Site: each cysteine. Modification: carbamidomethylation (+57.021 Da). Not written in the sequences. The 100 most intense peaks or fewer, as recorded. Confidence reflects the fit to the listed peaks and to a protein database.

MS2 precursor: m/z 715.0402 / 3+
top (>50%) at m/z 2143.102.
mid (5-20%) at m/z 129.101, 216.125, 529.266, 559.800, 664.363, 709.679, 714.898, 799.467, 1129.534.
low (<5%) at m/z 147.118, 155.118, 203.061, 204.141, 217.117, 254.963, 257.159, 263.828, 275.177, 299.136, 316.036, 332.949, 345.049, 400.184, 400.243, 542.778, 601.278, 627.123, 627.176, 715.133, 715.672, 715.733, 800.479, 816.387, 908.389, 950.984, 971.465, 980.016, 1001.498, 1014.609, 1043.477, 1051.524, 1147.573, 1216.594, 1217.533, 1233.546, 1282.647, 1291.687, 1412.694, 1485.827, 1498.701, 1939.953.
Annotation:
799.467 → y9
400.243 → y9++
1014.609 → y11 +SK
664.363 → y14++ +PSE
257.159 → b3 +KGA
529.266 → b6 +NAS
816.387 → b9 +ESA
1129.534 → b12 +PSE
1939.953 → b21
129.101 → y1-H2O
400.184 → b9-NH3++
2143.102 → prec
What it could be:
#1 KGANASESAPSESKPAVSVAAGK: very likely, 90%
Modifications: none
Precursor error: +3.3 ppm
Bonds covered: 6 of 22
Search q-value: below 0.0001
Neutral mass: 2142.099 Da

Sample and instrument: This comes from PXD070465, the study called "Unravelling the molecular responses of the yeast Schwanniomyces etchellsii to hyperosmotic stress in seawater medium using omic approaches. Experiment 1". The protein sample was treated with trypsin for digestion. Acquisition instrument: TripleTOF 6600+.